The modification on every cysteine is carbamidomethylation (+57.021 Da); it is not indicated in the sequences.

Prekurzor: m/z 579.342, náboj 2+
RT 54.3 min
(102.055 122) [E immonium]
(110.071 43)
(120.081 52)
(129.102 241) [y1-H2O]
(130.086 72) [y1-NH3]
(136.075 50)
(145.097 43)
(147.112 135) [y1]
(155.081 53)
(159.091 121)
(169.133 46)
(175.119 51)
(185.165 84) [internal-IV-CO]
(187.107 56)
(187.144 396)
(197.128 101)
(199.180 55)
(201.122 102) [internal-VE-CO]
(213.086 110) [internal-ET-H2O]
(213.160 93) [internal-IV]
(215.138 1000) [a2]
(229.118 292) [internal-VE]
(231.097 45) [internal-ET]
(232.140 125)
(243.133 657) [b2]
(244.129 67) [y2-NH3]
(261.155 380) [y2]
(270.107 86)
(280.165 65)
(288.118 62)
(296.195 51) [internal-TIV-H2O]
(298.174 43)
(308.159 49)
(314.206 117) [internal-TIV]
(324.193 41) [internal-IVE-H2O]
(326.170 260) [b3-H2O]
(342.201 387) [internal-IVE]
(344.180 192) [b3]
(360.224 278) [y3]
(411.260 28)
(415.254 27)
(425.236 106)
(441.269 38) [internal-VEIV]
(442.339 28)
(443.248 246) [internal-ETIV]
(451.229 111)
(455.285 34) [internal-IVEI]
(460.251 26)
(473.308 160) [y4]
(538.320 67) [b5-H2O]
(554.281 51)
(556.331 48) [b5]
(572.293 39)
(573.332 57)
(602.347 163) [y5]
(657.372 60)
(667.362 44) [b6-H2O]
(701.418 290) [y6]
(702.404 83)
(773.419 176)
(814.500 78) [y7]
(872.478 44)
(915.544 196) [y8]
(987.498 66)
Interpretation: IETIVEIVNK, probability 0.99
Elemental formula: C52H92N12O17 | Bond coverage: 8 of 9 | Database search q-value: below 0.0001 | Protein match: AMP-dependent synthetase/ligase domain-containing protein (HMPREF9195_02196, A0AA87NNZ4) | Protein positions: 538-547 | Precursor neutral mass: 1156.669 Da | Residues the ladder does not order: I1-E2
Looks chimeric with: ATDVAEILDGR [z=2] - y1 175.119, y2 232.140, b3 288.118, y4 460.251, y5 573.332, y8 872.478

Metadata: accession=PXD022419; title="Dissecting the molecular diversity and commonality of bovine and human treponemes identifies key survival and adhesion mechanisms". Recorded for this sample: material: cell pellet. Proteins were digested with trypsin. Mass spectrometer used: Q Exactive.